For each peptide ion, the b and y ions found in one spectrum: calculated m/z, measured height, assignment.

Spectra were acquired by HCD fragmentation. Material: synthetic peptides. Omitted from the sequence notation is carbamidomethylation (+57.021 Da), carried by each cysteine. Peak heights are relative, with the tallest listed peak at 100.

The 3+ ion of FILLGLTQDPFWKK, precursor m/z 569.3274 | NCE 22
BEGIN PEAKS
147.1128 -> 0.6 = y1
261.1598 -> 28.8 = b2
275.2078 -> 0.7 = y2
353.2078 -> 3.0 = y5++
374.2438 -> 8.5 = b3
410.7213 -> 0.2 = y6++
474.7505 -> 0.2 = y7++
487.3279 -> 2.2 = b4
525.2744 -> 1.4 = y8++
544.3494 -> 0.5 = b5
581.8164 -> 1.8 = y9++
610.3271 -> 21.1 = y10++
666.8691 -> 19.9 = y11++
705.4083 -> 3.4 = y5
723.4112 -> 100.0 = y12++
779.9532 -> 5.3 = y13++
820.4352 -> 0.6 = y6
948.4938 -> 0.3 = y7
1001.5666 -> 0.5 = b9
1049.5415 -> 0.7 = y8
1219.6470 -> 0.3 = y10
END PEAKS

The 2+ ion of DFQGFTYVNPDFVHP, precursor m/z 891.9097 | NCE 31
BEGIN PEAKS
116.0706 -> 10.0 = y1
253.1295 -> 90.0 = y2
263.1026 -> 50.0 = b2
352.1979 -> 12.0 = y3
391.1612 -> 37.9 = b3
448.1827 -> 76.9 = b4
499.2664 -> 21.8 = y4
595.2511 -> 11.5 = b5
614.2933 -> 16.4 = y5
696.2988 -> 16.1 = b6
711.3461 -> 100.0 = y6
825.3890 -> 72.2 = y7
924.4574 -> 46.2 = y8
1087.5208 -> 46.6 = y9
1188.5684 -> 62.6 = y10
1335.6368 -> 12.9 = y11
1392.6583 -> 22.5 = y12
END PEAKS

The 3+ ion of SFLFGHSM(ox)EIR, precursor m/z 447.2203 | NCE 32
BEGIN PEAKS
175.1190 -> 23.7 = y1
235.1077 -> 57.0 = b2
288.2030 -> 60.1 = y2
348.1918 -> 4.3 = b3
394.6896 -> 69.4 = y6++
417.2456 -> 7.4 = y3
423.2003 -> 62.8 = y7++
496.7346 -> 100.0 = y8++
553.2766 -> 50.2 = y9++
564.2810 -> 13.5 = y4
626.8108 -> 2.2 = y10++
651.3130 -> 68.0 = y5
689.3406 -> 0.9 = b6
788.3719 -> 8.4 = y6
845.3934 -> 41.8 = y7
992.4619 -> 6.7 = y8
END PEAKS

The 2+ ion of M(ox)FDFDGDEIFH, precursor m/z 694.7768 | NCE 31
BEGIN PEAKS
156.0768 -> 100.0 = y1
295.1111 -> 73.9 = b2
303.1452 -> 87.4 = y2
410.1380 -> 71.3 = b3
416.2292 -> 19.0 = y3
545.2719 -> 15.6 = y4
557.2064 -> 8.2 = b4
660.2988 -> 6.6 = y5
672.2334 -> 6.3 = b5
717.3203 -> 50.2 = y6
832.3472 -> 54.6 = y7
844.2818 -> 1.9 = b7
973.3244 -> 4.2 = b8
979.4156 -> 44.4 = y8
1086.4084 -> 1.9 = b9
1094.4425 -> 60.8 = y9
1233.4769 -> 1.3 = b10
1241.5110 -> 14.1 = y10
END PEAKS